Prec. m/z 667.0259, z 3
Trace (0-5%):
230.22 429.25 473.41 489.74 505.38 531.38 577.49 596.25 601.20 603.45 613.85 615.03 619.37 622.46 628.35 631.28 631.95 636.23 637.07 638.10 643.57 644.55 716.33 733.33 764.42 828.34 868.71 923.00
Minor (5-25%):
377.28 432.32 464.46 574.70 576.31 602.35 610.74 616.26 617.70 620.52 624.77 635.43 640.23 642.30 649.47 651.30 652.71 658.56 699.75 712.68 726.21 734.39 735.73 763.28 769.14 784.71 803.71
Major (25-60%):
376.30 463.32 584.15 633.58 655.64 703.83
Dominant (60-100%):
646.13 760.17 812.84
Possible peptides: {"[TMT6plex]-LTTAM[Oxidation]C[Carbamidomethyl]NEVASLSK[TMT6plex]": "confident"}
Modified residues: a TMT 6/10/11-plex tag on the N-terminus, oxidation on M5, carbamidomethylation on C6 and a TMT 6/10/11-plex tag on K14 | Molecular formula: C78[13C]8H149N19[15N]2O28S2 | Monoisotopic mass: 1998.0531 Da | Explained intensity: 55% | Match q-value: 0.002 | Source protein: Protein NOXP20 (FAM114A1, Q8IWE2) | Residues: 489-502 | Protein's organism: Homo sapiens | Neutral mass: 1998.056 Da | Order taken from the database: L1-A4, C6-E8, A10-S11
Peak assignments: 376.30 is y1 | 377.28 is y1 M+1 | 463.32 is y2 | 464.46 is y2 M+1 | 576.31 is y3 | 577.49 is y3 M+1 | 584.15 is b8 2+ | 616.26 is b4 | 624.77 is b9-H2O 2+ or b9-NH3 2+ | 633.58 is b9 2+ | 712.68 is b11 2+ | 734.39 is y5 | 760.17 is b12-H2O 2+ | 763.28 is b5 | 764.42 is b5 M+1 | 769.14 is b12 2+ | 803.71 is b13-H2O 2+ | 812.84 is b13 2+

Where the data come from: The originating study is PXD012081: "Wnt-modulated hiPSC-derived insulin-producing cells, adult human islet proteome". Source species: Homo sapiens. The study tests whether modulating Wnt signalling (WNT3A, WNT4, WNT5A, WNT5B, WNT5A plus WNT5B, or the tankyrase inhibitor G007-LK) helps hiPSC-derived stage 7 insulin-producing cells mature toward adult human islets. Cells from three hiPSC lines at stages S6, S7 day 7, S7 day 14 and Wnt-modulated S7 cells, together with pooled adult human islets, were compared by TMT 11-plex global proteomics. Each LC-MS run is one basic-pH fraction of a multiplexed pool, so each run holds all conditions. Cells and islets lysed, FASP digestion, TMT 11-plex labelling, offline basic pH reversed-phase fractionation into 12 fractions; nanoLC (Accucore C18, 2.5 h gradient) on Orbitrap Fusion with multi-notch SPS-MS3 quantification. Experimental condition: run type: fraction series; material: hiPSC-derived pancreatic endocrine cells and adult pancreatic islets (mixed in TMT pool); extract: basic pH reversed-phase peptide fraction. Protein cleavage by trypsin. Instrument = Orbitrap Fusion; fragmentation = CID. Fragment m/z values are accurate only to about 0.5.